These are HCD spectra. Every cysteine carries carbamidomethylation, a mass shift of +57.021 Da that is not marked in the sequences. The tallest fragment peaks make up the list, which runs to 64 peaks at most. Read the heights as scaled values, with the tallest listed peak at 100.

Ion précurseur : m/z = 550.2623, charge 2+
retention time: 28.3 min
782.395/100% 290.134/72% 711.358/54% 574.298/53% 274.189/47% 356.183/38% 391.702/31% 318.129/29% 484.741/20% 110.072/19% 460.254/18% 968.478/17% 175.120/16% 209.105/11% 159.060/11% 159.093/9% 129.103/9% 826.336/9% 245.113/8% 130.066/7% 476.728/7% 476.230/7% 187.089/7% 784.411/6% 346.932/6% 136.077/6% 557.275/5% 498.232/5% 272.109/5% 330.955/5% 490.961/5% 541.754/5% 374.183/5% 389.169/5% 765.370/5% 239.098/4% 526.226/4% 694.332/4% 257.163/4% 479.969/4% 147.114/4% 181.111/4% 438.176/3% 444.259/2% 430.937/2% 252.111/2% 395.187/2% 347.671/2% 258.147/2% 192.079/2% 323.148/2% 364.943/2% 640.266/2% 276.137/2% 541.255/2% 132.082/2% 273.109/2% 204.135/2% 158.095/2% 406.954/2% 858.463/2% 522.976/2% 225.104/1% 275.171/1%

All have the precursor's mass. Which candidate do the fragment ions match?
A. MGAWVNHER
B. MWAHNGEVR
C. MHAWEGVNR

The answer is B, MWAHNGEVR.

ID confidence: 0.99
Peak annotations:
y1 175.120
y2 274.189
y4 460.254
y5 574.298
y6 711.358
y6^2 356.183
y7 782.395
y7^2 391.702
y8 968.478
y8^2 484.741
b2 318.129
b3 389.169
b4 526.226
b5 640.266
b7 826.336
y1-17 158.095
y2-17 257.163
y5-17 557.275
y6-17 694.332
y6-17^2 347.671
y7-17 765.370
y8-17^2 476.230
a2 290.134
a4 498.232
prec-18^2 541.255
prec-17^2 541.754
internal-AH-28 181.111
internal-AH 209.105
internal-HN 252.111
internal-AHN 323.148
internal-WAH 395.187
internal-HNGE 438.176
imm(H) 110.072
imm(W) 159.093
y8-17^2 iso1 476.728